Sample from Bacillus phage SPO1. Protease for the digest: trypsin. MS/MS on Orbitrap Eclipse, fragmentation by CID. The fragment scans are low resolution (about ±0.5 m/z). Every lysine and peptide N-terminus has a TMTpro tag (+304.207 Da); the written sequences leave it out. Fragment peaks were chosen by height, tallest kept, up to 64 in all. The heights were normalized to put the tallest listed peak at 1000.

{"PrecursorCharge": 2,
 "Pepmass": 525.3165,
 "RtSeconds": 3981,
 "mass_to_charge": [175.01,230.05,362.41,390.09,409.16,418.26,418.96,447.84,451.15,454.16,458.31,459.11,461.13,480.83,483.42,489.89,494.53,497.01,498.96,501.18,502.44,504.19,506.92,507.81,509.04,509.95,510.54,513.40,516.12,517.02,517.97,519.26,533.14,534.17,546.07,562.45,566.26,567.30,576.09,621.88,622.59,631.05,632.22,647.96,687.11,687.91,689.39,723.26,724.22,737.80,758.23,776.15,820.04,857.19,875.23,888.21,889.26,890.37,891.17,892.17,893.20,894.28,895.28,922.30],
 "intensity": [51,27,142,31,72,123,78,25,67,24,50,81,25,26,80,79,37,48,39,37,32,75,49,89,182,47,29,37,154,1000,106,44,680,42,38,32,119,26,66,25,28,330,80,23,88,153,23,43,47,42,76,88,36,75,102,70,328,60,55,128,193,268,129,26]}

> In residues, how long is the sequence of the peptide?
The peptide has 7 residues.

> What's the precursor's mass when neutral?
It is 1048.618 Da, since (m/z − 1.00728) × 2 gives that value.

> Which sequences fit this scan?
  LDVGSVR (confidence 95%)

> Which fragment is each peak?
[(175.01, "y1 +R"), (517.02, "y5"), (533.14, "b2 +LD"), (689.39, "b4 +VG"), (776.15, "b5 +S"), (875.23, "b6 +V"), (758.23, "b5-H2O"), (390.09, "a1"), (418.26, "b1 or y4"), (516.12, "prec-H2O²⁺"), (517.97, "y5 isotope"), (534.17, "b2 isotope")]

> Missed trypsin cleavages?
None.

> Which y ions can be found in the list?
y1 and y5.